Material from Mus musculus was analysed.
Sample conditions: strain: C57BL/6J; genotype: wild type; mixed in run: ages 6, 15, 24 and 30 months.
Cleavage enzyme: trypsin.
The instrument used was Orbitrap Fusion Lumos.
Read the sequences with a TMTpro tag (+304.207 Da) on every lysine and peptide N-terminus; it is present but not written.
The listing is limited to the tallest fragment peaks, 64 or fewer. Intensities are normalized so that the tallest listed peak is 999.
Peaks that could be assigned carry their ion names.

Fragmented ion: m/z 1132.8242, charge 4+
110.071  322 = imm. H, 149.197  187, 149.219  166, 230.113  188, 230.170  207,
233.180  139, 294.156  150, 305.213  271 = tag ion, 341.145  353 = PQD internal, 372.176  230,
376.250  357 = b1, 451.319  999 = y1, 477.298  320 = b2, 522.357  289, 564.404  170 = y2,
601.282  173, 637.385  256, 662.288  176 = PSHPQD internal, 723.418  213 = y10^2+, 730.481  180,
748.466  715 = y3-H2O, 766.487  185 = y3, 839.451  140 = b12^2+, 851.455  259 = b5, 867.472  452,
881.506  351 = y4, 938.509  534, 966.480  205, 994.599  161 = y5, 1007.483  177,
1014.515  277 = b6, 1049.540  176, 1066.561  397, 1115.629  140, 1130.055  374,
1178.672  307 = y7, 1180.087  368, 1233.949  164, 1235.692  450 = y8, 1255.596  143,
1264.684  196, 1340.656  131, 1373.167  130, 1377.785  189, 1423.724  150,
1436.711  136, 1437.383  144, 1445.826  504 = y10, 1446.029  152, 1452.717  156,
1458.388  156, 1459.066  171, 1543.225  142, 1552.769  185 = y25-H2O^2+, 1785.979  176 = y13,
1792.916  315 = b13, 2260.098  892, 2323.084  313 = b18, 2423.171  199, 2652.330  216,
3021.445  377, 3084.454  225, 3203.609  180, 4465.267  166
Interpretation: ATPYNYPVPVRDDGNM(ox)PDVPSHPQDPLGPSLDW(ox)LK 30% or ATPYNYPVPVRDDGNMP(ox)DVPSHPQDPLGPSLDW(ox)LK 5%
The site of the modification is ambiguous.